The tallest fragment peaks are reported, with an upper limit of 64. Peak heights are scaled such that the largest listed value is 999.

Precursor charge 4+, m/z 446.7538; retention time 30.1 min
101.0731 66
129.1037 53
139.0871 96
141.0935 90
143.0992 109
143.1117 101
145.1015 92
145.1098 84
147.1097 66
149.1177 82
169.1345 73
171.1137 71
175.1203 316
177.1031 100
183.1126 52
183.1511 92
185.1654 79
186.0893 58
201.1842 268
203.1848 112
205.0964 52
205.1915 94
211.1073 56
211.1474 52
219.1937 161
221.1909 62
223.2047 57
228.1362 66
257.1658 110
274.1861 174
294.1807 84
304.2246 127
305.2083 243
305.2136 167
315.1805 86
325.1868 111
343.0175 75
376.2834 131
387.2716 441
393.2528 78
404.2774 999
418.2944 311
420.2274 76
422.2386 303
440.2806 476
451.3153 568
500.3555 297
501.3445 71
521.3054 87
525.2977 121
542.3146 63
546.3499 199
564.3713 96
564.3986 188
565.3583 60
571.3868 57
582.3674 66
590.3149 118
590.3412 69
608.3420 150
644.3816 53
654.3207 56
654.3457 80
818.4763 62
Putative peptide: [iTRAQ8plex]-LGEYGFQNALLVR - 0.70; else [iTRAQ8plex]-LGEYGFQNALIVR - 0.30
I/L variants: identical fragment masses.
Precursor neutral mass: 1782.986 Da
Peak annotations, taking the likeliest candidate:
- y1, 175.1203
- y2-NH3, 257.1658
- y2, 274.1861
- tag ion, 305.2136
- y3, 387.2716
- b1, 418.2944
- y4, 500.3555
- y5, 571.3868

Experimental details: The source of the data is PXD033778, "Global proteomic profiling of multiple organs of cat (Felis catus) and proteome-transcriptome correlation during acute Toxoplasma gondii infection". Taxonomy: Felis catus. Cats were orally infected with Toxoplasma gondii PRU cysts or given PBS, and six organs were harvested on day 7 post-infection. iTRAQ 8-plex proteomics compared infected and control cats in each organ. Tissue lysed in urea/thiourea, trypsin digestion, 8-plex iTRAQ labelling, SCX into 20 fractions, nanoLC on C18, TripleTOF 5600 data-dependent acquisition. The digestion used trypsin. These spectra were measured on TripleTOF 5600.